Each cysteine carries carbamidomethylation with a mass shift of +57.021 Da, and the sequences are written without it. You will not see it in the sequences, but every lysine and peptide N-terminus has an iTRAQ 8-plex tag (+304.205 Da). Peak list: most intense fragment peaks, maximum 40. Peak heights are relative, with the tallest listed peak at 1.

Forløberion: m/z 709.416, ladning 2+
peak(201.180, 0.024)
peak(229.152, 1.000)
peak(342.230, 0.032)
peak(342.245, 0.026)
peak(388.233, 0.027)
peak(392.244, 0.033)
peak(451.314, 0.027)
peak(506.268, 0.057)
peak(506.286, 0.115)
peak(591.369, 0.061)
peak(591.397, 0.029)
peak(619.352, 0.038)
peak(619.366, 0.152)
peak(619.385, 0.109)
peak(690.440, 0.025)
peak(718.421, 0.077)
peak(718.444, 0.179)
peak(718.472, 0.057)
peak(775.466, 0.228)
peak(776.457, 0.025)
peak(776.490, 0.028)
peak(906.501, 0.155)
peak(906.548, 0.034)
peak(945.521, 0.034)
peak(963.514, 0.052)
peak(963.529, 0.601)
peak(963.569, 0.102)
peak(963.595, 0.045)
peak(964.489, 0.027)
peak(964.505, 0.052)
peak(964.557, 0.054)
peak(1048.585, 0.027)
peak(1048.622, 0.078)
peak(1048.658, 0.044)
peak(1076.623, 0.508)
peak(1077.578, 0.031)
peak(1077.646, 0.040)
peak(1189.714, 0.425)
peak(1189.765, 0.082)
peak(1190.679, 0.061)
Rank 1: SNLVGMGIIPL - 99%
Theoretical neutral mass: 1416.8317 Da | Intensity explained: 75% | Cleavages seen: 9 of 10 | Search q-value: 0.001 | Termini: one end was not made by the enzyme
Peak labels:
y(2): 229.152
y(3): 342.245
b(1): 392.244
b(2): 506.286
a(3): 591.369
b(3): 619.366
b(4): 718.444
b(5): 775.466
b(6): 906.501
b(7)-H2O: 945.521
b(7): 963.529
a(8): 1048.622
b(8): 1076.623
b(9): 1189.714

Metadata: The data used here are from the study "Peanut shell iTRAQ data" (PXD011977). The origin of the sample is Arachis hypogaea. Digested with trypsin. Instrument used: TripleTOF 5600.